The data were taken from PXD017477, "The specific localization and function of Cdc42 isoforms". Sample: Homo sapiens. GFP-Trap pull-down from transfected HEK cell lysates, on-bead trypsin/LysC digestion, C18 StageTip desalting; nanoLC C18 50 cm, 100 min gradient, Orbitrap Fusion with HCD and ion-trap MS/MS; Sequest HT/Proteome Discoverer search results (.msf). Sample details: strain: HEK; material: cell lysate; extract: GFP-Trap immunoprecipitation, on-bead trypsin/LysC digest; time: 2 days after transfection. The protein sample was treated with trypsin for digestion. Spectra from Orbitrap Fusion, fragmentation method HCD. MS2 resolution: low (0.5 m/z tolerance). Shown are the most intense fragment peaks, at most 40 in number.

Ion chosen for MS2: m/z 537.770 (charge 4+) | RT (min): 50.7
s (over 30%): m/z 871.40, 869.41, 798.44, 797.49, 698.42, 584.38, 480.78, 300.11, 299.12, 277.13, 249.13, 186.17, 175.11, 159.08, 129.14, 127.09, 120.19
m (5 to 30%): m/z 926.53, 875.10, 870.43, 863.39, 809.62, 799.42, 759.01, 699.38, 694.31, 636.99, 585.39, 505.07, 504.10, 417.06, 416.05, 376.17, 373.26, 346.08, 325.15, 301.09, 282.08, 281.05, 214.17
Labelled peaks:
- y1 +R, 175.11
- y3 +PT, 373.26
- y6 +PSH, 694.31
- y10^3+, 376.17
- y11^2+ +F, 636.99
- y13^2+ +MI, 759.01
- y14^2+ +T, 809.62
- y15^2+ +M, 875.10
- b2 +NV, 214.17
- a2, 186.17
- immonium F, 120.19
Top hit: NVSVMTMIFKESSPSHPTR - 0.99
Formula: C92H150N26O29S2; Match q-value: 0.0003; Precursor neutral mass: 2147.051 Da